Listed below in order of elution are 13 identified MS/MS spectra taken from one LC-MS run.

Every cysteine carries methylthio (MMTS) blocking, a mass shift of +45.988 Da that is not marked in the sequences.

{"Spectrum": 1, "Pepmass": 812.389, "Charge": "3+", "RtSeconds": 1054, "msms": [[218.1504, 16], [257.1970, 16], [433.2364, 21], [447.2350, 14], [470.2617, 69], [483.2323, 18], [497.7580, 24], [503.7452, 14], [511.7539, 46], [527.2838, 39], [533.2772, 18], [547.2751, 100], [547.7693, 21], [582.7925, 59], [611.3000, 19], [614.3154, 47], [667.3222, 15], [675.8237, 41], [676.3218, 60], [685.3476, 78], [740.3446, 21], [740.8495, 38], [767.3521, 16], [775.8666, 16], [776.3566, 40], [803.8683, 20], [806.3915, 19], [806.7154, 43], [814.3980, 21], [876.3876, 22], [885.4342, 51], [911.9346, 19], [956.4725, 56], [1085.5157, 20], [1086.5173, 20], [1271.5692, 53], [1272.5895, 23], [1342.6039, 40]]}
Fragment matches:
257.1970: b2
447.2350: b8²⁺
470.2617: y4
511.7539: b9²⁺
527.2838: y5
547.2751: b10²⁺
582.7925: b11²⁺
611.3000: b12²⁺
614.3154: y6
667.3222: b13-NH3²⁺
675.8237: b13²⁺
676.3218: b13²⁺ M+1
685.3476: y7
740.3446: b14²⁺
767.3521: b15-NH3²⁺
775.8666: b15²⁺
806.3915: p-H2O³⁺
806.7154: p-NH3³⁺
814.3980: y8
885.4342: y9
956.4725: y10
1085.5157: y11
1086.5173: y11 M+1
1271.5692: y13
1342.6039: y14
Putative peptide: KKNQEAGHEAAGEEAAEASGPPEK (confident, 99%)
Mods: none; Elemental formula: C100H159N31O40; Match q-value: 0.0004; Source protein: Cell growth-regulating nucleolar protein (Lyar, Q08288); Residues whose order the peaks leave open: N3-H8, P21-K24

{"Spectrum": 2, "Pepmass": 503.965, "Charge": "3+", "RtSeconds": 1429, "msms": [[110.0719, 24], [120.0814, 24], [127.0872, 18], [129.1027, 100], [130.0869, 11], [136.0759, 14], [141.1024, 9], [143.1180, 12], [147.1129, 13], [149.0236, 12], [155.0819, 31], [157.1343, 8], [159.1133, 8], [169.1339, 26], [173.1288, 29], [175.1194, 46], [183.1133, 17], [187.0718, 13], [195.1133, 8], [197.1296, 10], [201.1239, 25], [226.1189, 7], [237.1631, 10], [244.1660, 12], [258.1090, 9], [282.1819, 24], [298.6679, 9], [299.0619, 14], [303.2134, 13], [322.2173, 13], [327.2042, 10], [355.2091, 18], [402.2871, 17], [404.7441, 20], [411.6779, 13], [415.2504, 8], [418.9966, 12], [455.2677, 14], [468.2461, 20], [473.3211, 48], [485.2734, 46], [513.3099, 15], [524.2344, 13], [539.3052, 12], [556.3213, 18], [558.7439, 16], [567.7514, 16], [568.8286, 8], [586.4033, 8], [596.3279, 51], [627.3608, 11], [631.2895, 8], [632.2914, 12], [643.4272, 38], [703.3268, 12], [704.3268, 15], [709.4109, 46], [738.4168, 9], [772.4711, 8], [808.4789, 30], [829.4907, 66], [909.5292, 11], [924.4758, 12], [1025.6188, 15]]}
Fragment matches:
175.1194: y1
237.1631: y4²⁺
303.2134: y2
322.2173: y6²⁺
402.2871: y3
415.2504: y8²⁺
468.2461: b4-NH3
473.3211: y4
485.2734: b4
513.3099: y10²⁺
568.8286: y11-NH3²⁺
586.4033: y5
643.4272: y6
738.4168: b7
772.4711: y7
829.4907: y8
924.4758: b9
1025.6188: y10
Putative peptide: KVEQPVGEGLAVKR (confident, 99%)
Mods: none; Elemental formula: C66H116N20O20; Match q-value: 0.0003; Source protein: Lysine-rich nucleolar protein 1 (Knop1, Q9Z2Q2); Residues whose order the peaks leave open: K1-Q4, P5-V6

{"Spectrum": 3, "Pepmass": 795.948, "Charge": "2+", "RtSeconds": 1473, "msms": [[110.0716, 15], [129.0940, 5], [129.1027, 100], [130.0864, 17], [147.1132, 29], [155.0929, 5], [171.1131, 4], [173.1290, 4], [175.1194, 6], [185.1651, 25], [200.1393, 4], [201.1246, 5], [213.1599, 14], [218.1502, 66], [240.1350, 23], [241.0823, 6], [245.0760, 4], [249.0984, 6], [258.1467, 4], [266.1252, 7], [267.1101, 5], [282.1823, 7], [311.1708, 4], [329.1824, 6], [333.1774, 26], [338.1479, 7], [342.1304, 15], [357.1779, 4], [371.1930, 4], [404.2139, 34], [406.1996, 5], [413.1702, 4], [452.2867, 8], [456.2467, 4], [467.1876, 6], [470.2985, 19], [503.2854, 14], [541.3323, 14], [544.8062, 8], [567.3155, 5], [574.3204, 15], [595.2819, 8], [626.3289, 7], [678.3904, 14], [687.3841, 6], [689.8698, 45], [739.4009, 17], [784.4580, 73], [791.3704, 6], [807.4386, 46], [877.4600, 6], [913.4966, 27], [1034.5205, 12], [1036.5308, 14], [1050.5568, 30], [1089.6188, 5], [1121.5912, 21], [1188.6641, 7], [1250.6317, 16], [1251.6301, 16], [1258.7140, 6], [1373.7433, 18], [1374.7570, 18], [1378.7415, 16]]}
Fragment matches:
110.0716: Imm-H
129.1027: y1-H2O
130.0864: y1-NH3
147.1132: y1
171.1131: internal-AV
185.1651: a2
200.1393: y2-H2O
201.1246: y2-NH3
213.1599: b2
218.1502: y2
240.1350: internal-KE-H2O
249.0984: internal-HE-H2O
258.1467: internal-KE
267.1101: internal-HE
282.1823: internal-PLA
311.1708: internal-KEA-H2O
329.1824: internal-KEA
333.1774: y3
338.1479: internal-EAH
357.1779: internal-AVAD
404.2139: y4
452.2867: b4-H2O
467.1876: internal-EAHE
470.2985: b4
503.2854: y5
541.3323: b5
544.8062: b10²⁺
567.3155: internal-PLAVAD
574.3204: y6
678.3904: b6
687.3841: b13²⁺
689.8698: y13²⁺
739.4009: y14²⁺
784.4580: y8
807.4386: b7
913.4966: y9
1050.5568: y10
1121.5912: y11
1250.6317: y12
1251.6301: y12 M+1
1258.7140: b12
1373.7433: b13
1374.7570: b13 M+1
1378.7415: y13
Putative peptide: IVKEAHEPLAVADAK (confident, 99%)
Mods: none; Elemental formula: C71H119N19O22; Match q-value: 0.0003; Source protein: Nucleolar protein 58 (Nop58, Q6DFW4); Residues whose order the peaks leave open: P8-L9

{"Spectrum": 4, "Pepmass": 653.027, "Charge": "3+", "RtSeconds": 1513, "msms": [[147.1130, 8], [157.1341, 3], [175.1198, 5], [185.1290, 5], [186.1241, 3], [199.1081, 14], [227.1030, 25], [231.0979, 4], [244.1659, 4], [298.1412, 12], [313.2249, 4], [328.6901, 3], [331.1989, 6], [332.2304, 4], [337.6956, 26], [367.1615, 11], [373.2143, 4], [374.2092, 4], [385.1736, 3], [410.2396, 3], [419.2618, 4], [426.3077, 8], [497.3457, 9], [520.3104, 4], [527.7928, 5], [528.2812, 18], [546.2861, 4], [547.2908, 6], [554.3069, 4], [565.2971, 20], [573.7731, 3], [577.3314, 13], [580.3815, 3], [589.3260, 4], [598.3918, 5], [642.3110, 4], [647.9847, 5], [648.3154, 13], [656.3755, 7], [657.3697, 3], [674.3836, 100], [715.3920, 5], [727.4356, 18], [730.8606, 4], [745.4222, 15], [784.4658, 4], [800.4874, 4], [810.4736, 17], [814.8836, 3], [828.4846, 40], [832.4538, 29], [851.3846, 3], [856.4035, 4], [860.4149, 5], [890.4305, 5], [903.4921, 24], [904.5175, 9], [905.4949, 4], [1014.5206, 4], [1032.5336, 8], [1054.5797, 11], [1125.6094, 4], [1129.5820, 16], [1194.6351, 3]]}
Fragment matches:
147.1130: y1
157.1341: internal-AL-CO
185.1290: internal-AL
186.1241: internal-GK
199.1081: internal-TP
227.1030: internal-PE
231.0979: internal-TE
298.1412: internal-PEA
313.2249: b3
328.6901: y7-H2O²⁺
332.2304: y3
337.6956: y7²⁺
373.2143: y8²⁺
385.1736: internal-PEAS
419.2618: y4
426.3077: b4
497.3457: b5
520.3104: y5
527.7928: b10²⁺
528.2812: internal-PGTSGK
554.3069: b11-H2O²⁺
565.2971: y12²⁺
577.3314: y6
580.3815: b6-H2O
598.3918: b6
656.3755: y7-H2O
674.3836: y7
727.4356: b7
730.8606: y15²⁺
745.4222: y8
800.4874: a8
810.4736: b8-H2O
828.4846: b8
832.4538: y9
903.4921: y10
1014.5206: y11-H2O
1032.5336: y11
1054.5797: b10
1125.6094: b11
1129.5820: y12
1194.6351: b12-H2O
Putative peptide: KALLATETPEASAPGTSGKK (confident, 99%)
Mods: none; Elemental formula: C84H145N23O30; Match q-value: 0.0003; Source protein: Ribosomal L1 domain-containing protein 1 (Rsl1d1, Q8BVY0); Residues whose order the peaks leave open: K1-L3, G18-K19

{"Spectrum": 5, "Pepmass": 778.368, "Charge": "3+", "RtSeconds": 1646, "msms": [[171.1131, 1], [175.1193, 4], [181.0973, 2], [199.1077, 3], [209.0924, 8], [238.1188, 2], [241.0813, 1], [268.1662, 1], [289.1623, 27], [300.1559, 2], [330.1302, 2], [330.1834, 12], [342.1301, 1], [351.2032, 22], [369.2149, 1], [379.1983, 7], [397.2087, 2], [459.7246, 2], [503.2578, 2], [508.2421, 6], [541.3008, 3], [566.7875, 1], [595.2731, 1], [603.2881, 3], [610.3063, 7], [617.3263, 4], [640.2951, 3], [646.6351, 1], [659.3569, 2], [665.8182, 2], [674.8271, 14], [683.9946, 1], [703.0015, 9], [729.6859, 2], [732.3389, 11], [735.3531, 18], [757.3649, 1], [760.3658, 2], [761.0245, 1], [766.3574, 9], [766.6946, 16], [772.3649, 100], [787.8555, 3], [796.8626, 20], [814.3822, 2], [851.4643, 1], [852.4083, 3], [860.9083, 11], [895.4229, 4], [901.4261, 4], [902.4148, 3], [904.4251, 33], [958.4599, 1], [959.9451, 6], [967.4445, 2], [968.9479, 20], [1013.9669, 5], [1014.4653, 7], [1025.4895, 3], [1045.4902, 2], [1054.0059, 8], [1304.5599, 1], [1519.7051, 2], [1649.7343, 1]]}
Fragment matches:
171.1131: internal-GL
175.1193: y1
199.1077: a2
209.0924: b2-H2O
268.1662: internal-PGL
289.1623: y3
300.1559: internal-GLE
330.1834: y6²⁺
369.2149: a4
379.1983: b4-H2O
397.2087: b4
459.7246: y9²⁺
503.2578: y5
508.2421: b5-H2O
566.7875: y11²⁺
595.2731: b6-H2O
610.3063: y12²⁺
659.3569: y6
665.8182: y13-H2O²⁺
674.8271: y13²⁺
683.9946: y19³⁺
703.0015: y20³⁺
732.3389: y14²⁺
735.3531: y21³⁺
757.3649: y7-NH3
772.3649: p-H2O³⁺
787.8555: y15-H2O²⁺
796.8626: y15²⁺
814.3822: y8-NH3
852.4083: b8-H2O
860.9083: y16²⁺
895.4229: y17-H2O²⁺
904.4251: y17²⁺
959.9451: y18-H2O²⁺
967.4445: b9-H2O
968.9479: y18²⁺
1013.9669: b19-H2O²⁺
1014.4653: b19-NH3²⁺
1025.4895: y19²⁺
1045.4902: y20-NH3²⁺
1054.0059: y20²⁺
Putative peptide: EPGLESKEDESTISGDRVDGGR (confident, 99%)
Mods: none; Elemental formula: C93H153N29O41; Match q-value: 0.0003; Residues whose order the peaks leave open: T12-I13, S14-D16, V18-D19

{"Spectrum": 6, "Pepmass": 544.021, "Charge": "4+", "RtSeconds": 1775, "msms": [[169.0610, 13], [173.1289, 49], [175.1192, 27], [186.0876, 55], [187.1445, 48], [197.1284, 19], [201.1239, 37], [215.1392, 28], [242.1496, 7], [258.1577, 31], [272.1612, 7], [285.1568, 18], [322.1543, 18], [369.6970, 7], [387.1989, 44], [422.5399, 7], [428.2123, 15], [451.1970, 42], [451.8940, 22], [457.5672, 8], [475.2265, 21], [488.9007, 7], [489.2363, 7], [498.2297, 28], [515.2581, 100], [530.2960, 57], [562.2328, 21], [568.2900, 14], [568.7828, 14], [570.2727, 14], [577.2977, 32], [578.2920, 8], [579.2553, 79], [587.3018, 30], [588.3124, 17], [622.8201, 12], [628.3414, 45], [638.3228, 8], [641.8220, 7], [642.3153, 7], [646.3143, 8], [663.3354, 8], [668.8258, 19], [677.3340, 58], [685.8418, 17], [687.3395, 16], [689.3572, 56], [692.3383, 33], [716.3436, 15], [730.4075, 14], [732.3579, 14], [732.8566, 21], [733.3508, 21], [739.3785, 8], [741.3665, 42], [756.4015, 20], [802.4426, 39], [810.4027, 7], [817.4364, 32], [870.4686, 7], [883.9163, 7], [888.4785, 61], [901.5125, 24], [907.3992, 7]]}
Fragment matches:
175.1192: y1
258.1577: y2-CH4SO
322.1543: y2
387.1989: y3-CH4SO
428.2123: b11³⁺
451.1970: y3
451.8940: b12³⁺
515.2581: y4-CH4SO
562.2328: y4-NH3
568.2900: b10-H2O²⁺
568.7828: b10-NH3²⁺
570.2727: b5-NH3
577.2977: b10²⁺
579.2553: y4
587.3018: b5
628.3414: y5-CH4SO
641.8220: b11²⁺
668.8258: b12-NH3²⁺
677.3340: b12²⁺
692.3383: y5
716.3436: b6
732.3579: b13-H2O²⁺
732.8566: b13-NH3²⁺
741.3665: b13²⁺
756.4015: y6-CH4SO
907.3992: y15-NH3²⁺
Putative peptide: KTLEDEAKTHEAQIQEM[Oxidation]R (confident, 99%)
Mods: oxidation on M17; Elemental formula: C89H149N27O34S; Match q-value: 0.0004; Source protein: Myosin-9 (Myh9, Q8VDD5); Residues whose order the peaks leave open: K1-D5, A7-H10

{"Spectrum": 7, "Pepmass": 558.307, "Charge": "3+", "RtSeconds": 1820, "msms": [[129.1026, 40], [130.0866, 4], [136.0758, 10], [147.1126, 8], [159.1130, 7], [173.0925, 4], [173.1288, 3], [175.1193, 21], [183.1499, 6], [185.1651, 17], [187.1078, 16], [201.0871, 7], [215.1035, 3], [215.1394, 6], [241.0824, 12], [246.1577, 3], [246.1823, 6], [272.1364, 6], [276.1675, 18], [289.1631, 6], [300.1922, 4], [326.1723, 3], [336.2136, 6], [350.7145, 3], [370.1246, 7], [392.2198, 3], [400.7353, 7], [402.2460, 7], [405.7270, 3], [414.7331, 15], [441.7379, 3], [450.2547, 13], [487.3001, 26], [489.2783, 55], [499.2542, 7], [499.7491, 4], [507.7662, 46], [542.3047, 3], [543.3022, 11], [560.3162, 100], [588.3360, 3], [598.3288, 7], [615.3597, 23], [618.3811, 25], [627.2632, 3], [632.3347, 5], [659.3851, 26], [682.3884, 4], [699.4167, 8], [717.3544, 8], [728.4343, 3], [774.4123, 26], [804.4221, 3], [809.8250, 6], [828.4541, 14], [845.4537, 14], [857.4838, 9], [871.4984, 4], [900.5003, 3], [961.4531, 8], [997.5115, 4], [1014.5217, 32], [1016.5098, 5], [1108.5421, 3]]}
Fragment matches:
173.0925: internal-TA
175.1193: y1
187.1078: internal-DV-CO
201.0871: internal-AE
215.1035: internal-DV
272.1364: y2-NH3
289.1631: y2
402.2460: y3
405.7270: b7-H2O²⁺
414.7331: b7²⁺
441.7379: b8-NH3²⁺
450.2547: b8²⁺
489.2783: y4
499.2542: b9-NH3²⁺
507.7662: b9²⁺
542.3047: y5-H2O
560.3162: y5
659.3851: y6
682.3884: b6-NH3
699.4167: b6
774.4123: y7
828.4541: b7
845.4537: y8
1014.5217: b9
Putative peptide: KLRETAEADVASLNR (confident, 99%)
Mods: none; Elemental formula: C69H121N23O25; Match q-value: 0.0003; Source protein: Tropomyosin 1, alpha (Tpm1, E9Q455); Residues whose order the peaks leave open: K1-A6

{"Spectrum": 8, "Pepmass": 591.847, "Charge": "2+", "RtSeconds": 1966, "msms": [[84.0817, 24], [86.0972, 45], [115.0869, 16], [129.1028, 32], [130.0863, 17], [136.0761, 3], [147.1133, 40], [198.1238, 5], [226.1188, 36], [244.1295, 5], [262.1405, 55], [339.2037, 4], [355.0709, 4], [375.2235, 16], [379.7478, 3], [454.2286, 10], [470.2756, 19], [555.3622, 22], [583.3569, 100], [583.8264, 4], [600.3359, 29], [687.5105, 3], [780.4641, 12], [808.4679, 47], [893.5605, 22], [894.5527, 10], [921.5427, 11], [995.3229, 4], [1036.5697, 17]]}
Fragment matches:
84.0817: Imm-K-NH3
86.0972: Imm-L/I
129.1028: y1-H2O
130.0863: y1-NH3
147.1133: y1
198.1238: internal-PQ-CO
226.1188: internal-PQ
244.1295: y2-H2O
262.1405: y2
339.2037: internal-IPQ
375.2235: y3
454.2286: internal-PQID
470.2756: b4
555.3622: a5
583.3569: b5
600.3359: y5
808.4679: b7
893.5605: a8
921.5427: b8
1036.5697: b9
Putative peptide: RIEAIPQIDK (confident, 99%)
Mods: none; Elemental formula: C52H91N15O16; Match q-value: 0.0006; Source protein: Glutathione S-transferase class-mu 26 kDa isozyme (P08515); Residues whose order the peaks leave open: R1-A4, P6-Q7

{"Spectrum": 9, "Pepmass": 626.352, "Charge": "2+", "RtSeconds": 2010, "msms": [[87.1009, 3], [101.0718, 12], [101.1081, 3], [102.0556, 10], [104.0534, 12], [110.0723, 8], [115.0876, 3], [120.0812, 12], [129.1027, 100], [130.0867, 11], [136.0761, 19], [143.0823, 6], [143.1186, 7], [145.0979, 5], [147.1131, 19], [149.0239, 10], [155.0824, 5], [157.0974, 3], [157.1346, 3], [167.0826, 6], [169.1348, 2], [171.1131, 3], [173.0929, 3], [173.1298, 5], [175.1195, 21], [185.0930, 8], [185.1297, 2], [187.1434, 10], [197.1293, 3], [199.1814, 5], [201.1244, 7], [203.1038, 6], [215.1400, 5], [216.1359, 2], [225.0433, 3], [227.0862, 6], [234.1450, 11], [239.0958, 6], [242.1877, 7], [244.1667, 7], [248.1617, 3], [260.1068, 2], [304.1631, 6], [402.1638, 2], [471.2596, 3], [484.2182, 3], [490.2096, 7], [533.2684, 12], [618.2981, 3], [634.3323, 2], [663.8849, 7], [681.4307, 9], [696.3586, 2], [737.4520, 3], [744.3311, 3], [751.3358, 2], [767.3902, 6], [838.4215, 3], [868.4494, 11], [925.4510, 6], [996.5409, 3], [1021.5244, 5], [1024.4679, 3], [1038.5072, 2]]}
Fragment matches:
101.1081: Imm-K
115.0876: a2
120.0812: Imm-F
129.1027: y1-H2O
130.0867: y1-NH3
143.0823: b2
147.1131: y1
216.1359: y2-H2O
234.1450: y2
696.3586: y6
767.3902: y7
868.4494: y8
996.5409: y9
Putative peptide: AALKTASDFISK (confident, 99%)
Mods: none; Elemental formula: C56H94N14O18; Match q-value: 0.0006; Residues whose order the peaks leave open: S7-I10

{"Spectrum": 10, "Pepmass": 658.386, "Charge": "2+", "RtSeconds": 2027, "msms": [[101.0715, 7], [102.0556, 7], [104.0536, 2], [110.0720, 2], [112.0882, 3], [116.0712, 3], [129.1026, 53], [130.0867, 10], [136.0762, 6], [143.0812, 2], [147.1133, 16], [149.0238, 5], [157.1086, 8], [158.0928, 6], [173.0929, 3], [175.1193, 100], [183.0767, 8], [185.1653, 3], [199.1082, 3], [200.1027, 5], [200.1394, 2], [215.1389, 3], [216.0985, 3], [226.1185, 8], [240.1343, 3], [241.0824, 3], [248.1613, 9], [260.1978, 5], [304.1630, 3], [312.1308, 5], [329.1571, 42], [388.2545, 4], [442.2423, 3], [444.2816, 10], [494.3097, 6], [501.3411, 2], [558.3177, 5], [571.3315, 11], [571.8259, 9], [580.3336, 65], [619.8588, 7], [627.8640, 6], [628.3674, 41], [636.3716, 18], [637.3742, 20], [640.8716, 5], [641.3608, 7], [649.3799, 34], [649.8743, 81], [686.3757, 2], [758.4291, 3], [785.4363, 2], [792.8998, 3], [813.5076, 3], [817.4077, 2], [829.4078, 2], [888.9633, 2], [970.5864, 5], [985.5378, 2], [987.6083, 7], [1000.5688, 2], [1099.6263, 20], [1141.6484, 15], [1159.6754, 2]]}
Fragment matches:
112.0882: Imm-R-NH3
157.1086: y1-H2O
158.0928: y1-NH3
175.1193: y1
312.1308: b3-NH3
329.1571: b3
442.2423: b4
494.3097: y8²⁺
571.3315: b10²⁺
571.8259: y10-NH3²⁺
580.3336: y10²⁺
649.3799: p-H2O²⁺
649.8743: p-NH3²⁺
785.4363: b7
970.5864: y8-NH3
985.5378: b9
987.6083: y8
1141.6484: b10
1159.6754: y10
Putative peptide: RGDLPFVVTRR (confident, 99%)
Mods: none; Elemental formula: C58H98N20O15; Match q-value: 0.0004; Source protein: Myosin-9 (Myh9, Q8VDD5); Residues whose order the peaks leave open: G2-D3, P5-V7, V8-T9
Probable second peptide in the scan: AQKDEEKM[Oxidation]EIQEIQLK, charge 3, m/z 659.34; its peaks: y1 147.1133, b2 200.1027, y2 260.1978, y3 388.2545, y4 501.3411, b7 829.4078, y8 1000.5688

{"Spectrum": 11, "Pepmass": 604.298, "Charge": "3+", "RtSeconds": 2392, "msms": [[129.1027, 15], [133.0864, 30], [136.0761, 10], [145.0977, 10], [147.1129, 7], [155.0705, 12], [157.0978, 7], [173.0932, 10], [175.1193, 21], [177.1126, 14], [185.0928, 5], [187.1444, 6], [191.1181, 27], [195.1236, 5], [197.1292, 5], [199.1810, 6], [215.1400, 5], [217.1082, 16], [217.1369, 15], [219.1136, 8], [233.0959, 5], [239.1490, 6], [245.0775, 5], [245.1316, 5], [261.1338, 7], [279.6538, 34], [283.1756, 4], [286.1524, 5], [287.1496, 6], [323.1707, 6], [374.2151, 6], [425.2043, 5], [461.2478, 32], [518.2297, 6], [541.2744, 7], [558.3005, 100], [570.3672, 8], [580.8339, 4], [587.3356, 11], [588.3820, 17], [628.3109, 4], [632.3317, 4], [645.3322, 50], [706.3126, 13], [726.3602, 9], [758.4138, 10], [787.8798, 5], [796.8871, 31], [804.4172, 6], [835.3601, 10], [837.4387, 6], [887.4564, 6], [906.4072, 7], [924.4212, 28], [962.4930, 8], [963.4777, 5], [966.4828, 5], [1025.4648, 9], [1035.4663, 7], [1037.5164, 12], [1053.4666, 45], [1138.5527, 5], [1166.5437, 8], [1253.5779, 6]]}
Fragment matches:
157.0978: internal-SP-CO
175.1193: y1
185.0928: internal-SP
191.1181: a2
219.1136: b2
245.0775: internal-DE
279.6538: y5²⁺
286.1524: y2-NH3
323.1707: y6²⁺
374.2151: y3
461.2478: y4
518.2297: b9-H2O²⁺
541.2744: y5-NH3
558.3005: y5
628.3109: y6-NH3
645.3322: y6
758.4138: y7
787.8798: y14-H2O²⁺
796.8871: y14²⁺
887.4564: y8
906.4072: b8-H2O
924.4212: b8
1025.4648: a9
1053.4666: b9
1138.5527: a10
1166.5437: b10
1253.5779: b11
Putative peptide: AFTGREFDELSPSAQR (confident, 99%)
Mods: none; Elemental formula: C78H119N23O27; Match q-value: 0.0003; Source protein: Sarcoplasmic/endoplasmic reticulum calcium ATPase 2 (Atp2a2, O55143); Residues whose order the peaks leave open: A1-F2, T3-D8, A14-Q15

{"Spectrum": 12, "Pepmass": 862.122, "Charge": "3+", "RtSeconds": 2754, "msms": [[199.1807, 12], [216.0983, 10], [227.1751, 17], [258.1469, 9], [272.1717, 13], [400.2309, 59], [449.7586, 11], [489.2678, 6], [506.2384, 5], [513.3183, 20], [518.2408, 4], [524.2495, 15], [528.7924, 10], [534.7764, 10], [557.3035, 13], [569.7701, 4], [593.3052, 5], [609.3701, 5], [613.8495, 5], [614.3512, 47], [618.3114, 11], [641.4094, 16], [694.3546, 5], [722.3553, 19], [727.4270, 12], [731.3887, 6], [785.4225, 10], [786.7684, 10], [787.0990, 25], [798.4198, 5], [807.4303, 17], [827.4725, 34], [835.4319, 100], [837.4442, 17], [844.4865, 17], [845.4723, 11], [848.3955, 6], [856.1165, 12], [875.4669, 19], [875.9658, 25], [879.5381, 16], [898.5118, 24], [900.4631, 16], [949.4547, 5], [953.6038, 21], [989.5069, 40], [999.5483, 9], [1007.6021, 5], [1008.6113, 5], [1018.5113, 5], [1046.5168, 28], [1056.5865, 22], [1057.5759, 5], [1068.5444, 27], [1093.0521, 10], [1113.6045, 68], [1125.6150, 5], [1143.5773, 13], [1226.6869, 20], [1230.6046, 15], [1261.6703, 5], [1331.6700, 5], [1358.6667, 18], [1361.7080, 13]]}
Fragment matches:
216.0983: internal-SQ
258.1469: internal-EK
400.2309: y4
449.7586: y9²⁺
513.3183: y5
524.2495: internal-PGPGSQ
528.7924: y11²⁺
534.7764: b10-H2O²⁺
557.3035: y12²⁺
593.3052: b5
609.3701: internal-PIREL
613.8495: y13²⁺
641.4094: y6
694.3546: a6
722.3553: b6
786.7684: y24³⁺
787.0990: y24³⁺ M+1
798.4198: y17²⁺
827.4725: y8
835.4319: b7
856.1165: p-H2O³⁺
875.4669: y19²⁺
875.9658: y19²⁺ M+1
898.5118: y9
989.5069: b9
999.5483: y10
1056.5865: y11
1068.5444: b10-H2O
1093.0521: b22²⁺
1113.6045: y12
1143.5773: b11
1226.6869: y13
1230.6046: b12
1358.6667: b13
Putative peptide: [Gln->pyro-Glu]-QDPIRELPGPGSQLGGTAGEKLPAGR (confident, 99%)
Mods: cyclisation to pyroglutamate on the N-terminus; Elemental formula: C111H182N34O37; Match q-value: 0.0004; Source protein: Translation initiation factor eIF2B subunit delta (Eif2b4, Q61749); Residues whose order the peaks leave open: Q1-D2, P3-R5, P8-G9, P10-G11, G19-E20, P23-R26

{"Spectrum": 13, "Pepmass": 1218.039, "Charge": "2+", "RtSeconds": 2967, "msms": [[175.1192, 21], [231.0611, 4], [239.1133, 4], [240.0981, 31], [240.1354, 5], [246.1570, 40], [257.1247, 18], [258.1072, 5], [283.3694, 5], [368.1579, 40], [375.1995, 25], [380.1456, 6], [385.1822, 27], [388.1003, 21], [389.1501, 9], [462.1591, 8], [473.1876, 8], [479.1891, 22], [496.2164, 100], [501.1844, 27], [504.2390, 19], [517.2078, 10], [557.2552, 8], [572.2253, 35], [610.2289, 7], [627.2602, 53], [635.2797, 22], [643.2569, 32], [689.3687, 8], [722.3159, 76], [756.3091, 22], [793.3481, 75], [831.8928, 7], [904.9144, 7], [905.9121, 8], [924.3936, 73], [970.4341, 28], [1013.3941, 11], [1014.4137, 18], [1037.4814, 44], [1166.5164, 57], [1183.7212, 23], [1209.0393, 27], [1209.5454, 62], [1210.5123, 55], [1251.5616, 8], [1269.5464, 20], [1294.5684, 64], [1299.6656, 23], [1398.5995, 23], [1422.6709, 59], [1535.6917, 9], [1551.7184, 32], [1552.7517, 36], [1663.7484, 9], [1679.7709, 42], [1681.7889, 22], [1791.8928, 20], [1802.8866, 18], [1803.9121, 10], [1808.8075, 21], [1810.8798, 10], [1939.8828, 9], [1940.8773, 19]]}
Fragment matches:
175.1192: y1
240.0981: b2
246.1570: y2
257.1247: internal-QQ
258.1072: internal-EQ
368.1579: b3
375.1995: y3
385.1822: internal-QQQ
389.1501: internal-QME
479.1891: b4-NH3
496.2164: b4
504.2390: y4
517.2078: internal-QQME
610.2289: b5-NH3
627.2602: b5
635.2797: y5
722.3159: y6
756.3091: b6
793.3481: y7
831.8928: y14-NH3²⁺
904.9144: y15²⁺
924.3936: y8
970.4341: y16²⁺
1013.3941: b8
1037.4814: y9
1166.5164: y10
1209.0393: p-H2O²⁺
1209.5454: p-NH3²⁺
1251.5616: b10-H2O
1269.5464: b10
1294.5684: y11
1398.5995: b11
1422.6709: y12
1551.7184: y13
1679.7709: y14
1808.8075: y15
1939.8828: y16
1940.8773: y16 M+1
Putative peptide: [Gln->pyro-Glu]-QQQQMEQEKQELMASMEEAR (confident, 99%)
Mods: cyclisation to pyroglutamate on the N-terminus; Elemental formula: C97H159N29O38S3; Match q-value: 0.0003; Source protein: Plectin (Plec, Q9QXS1); Residues whose order the peaks leave open: Q1-Q2

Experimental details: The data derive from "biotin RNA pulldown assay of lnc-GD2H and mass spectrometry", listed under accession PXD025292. The sample comes from Mus musculus. The study asks which proteins bind the long non-coding RNA lnc-GD2H in mouse C2C12 myoblasts. Biotinylated lnc-GD2H RNA made by in vitro transcription was incubated with C2C12 protein extract and pulled down with streptavidin beads. A gel band differing from the antisense control was excised for MS identification. The sample: strain: C2C12; material: myoblast cell protein extract; treatment: biotinylated lnc-GD2H RNA pulldown; extract: streptavidin RNA pulldown, excised gel band. Proteolytic enzyme: trypsin. Instrument: Q Exactive.